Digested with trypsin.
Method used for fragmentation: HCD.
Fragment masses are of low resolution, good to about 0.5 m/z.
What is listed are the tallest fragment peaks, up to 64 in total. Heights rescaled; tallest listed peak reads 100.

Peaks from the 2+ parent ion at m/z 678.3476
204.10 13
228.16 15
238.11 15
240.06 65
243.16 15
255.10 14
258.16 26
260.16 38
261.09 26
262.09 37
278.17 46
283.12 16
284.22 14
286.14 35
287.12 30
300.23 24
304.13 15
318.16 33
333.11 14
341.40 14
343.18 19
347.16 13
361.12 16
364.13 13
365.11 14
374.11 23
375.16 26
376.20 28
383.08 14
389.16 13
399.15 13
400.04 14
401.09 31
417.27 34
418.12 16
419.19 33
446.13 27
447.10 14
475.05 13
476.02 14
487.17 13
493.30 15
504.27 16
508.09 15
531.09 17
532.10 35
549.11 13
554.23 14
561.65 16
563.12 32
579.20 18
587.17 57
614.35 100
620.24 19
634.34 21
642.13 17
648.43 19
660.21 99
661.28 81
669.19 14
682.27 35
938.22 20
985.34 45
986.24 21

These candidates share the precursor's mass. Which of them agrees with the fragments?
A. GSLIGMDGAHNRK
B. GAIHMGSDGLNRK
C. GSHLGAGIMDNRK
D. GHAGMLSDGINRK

Best fit: A

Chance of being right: 0.99
Peak annotations: b3-H2O = 240.06; b3 = 258.16; a4 = 343.18; y3-H2O or y7²⁺ = 399.15; y3 = 417.27; y9²⁺ = 493.30; y4 = 554.23; prec-H2O²⁺ = 669.19; y6 = 682.27; y9 = 985.34; y9 13C = 986.24